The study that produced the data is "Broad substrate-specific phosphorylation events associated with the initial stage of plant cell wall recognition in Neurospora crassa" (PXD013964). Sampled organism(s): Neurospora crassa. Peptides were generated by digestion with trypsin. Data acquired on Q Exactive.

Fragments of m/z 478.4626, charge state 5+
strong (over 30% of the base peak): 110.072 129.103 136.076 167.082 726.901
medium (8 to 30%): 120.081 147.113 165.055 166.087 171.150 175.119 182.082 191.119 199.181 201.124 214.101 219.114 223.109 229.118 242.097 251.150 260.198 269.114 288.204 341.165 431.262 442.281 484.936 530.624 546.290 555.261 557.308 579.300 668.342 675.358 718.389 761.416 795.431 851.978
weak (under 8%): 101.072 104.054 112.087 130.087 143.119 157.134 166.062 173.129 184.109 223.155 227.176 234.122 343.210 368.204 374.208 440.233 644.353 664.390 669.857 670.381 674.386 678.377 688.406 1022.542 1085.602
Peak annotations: a1 (101.072) | immonium M (104.054) | immonium H (110.072) | immonium R-NH3 (112.087) | int(IS-CO) (173.129) | y1 (175.119) | int(IL-CO) (199.181) | int(IS) (201.124) | int(LH-CO) (223.155) | int(IL) (227.176) | int(DI) (229.118) | b2-H2O (242.097) | int(LH) (251.150) | y2 (288.204) | b3-H2O (341.165) | int(PNR) (368.204) | y3 (431.262) | b4-H2O (440.233) | y12+++ (484.936) | y13+++ (530.624) | y4 (546.290) | b5-H2O (555.261) | int(PNRPN) (579.300) | y16+++ (644.353) | b6-H2O (668.342) | y11-NH3++ (669.857) | y5 (674.386) | y11++ (678.377) | y12-NH3++ (718.389) | y12++ (726.901) | y6 (761.416) | y13++ (795.431) | y14++ (851.978) | y9 (1085.602)
Likeliest peptide: QMVVDILHPNRPNISKDE[Methyl]LR
Estimated probability: 85%
Could also be: another sequence or form (confidence 15%)
Modifications: methylation on E18
Elemental formula: C103H174N32O31S
Precursor mass error: +0.9 ppm
Cleavages seen: 12 of 19
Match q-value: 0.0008
Taxon: Neurospora crassa
Precursor neutral mass: 2387.277 Da
Stretches of unproven order: Q1-V4, D5-I6, N10-R11, P12-I14